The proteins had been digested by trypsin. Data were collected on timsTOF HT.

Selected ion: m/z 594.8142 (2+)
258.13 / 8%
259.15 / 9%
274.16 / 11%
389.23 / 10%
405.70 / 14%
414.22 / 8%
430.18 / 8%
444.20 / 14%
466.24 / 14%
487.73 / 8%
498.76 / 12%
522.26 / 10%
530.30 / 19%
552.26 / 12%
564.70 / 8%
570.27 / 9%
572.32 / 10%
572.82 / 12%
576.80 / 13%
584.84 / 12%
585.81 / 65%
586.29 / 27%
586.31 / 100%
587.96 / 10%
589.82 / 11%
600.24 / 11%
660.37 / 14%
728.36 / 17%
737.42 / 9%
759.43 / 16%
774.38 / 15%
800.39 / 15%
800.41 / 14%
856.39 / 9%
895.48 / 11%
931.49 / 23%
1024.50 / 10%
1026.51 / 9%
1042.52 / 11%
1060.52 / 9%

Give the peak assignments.
y3 +IEK 389.23
y5 +RD 660.37
y6 +V 759.43
y8 +GD 931.49
y8 2+ 466.24
y9 2+ +K 530.30
b7 800.39
b9 +IE 1042.52
b8-H2O 895.48
b9-H2O 1024.50
precursor-H2O 2+ 585.81
precursor-NH3 2+ 586.29

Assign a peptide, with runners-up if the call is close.
EKGDVRDIEK 99%